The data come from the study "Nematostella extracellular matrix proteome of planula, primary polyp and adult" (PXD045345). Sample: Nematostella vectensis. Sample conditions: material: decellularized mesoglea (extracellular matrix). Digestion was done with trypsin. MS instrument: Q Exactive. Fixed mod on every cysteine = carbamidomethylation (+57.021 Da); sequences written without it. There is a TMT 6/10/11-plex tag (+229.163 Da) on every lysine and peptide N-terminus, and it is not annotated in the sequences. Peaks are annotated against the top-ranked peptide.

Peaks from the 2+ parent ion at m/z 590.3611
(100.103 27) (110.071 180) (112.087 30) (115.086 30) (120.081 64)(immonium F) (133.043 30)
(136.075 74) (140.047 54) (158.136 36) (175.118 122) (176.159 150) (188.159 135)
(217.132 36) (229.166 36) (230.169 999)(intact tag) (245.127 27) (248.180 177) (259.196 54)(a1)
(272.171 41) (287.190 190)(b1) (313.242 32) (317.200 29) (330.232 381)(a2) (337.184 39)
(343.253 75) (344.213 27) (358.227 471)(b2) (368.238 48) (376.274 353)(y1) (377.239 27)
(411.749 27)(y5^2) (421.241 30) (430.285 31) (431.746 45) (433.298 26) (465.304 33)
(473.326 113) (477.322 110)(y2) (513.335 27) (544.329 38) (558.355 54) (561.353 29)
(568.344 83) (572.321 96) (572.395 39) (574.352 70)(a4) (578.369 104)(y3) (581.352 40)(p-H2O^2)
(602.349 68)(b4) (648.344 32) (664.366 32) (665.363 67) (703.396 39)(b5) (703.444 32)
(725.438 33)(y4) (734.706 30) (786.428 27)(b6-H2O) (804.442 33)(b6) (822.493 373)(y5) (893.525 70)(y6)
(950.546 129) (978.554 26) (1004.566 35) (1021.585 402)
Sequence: GAPFTTK
Reliability: secure
Modified residues: only the fixed ones | Molecular formula: C49[13C]8H92N10[15N]2O14 | Theoretical neutral mass: 1178.7065 Da | Intensity explained: 55% | Bonds covered: 6 of 6 | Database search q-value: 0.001 | Protein: Fibrinogen C-terminal domain-containing protein (NEMVEDRAFT_v1g154536, A7TC86) | Order taken from the database: none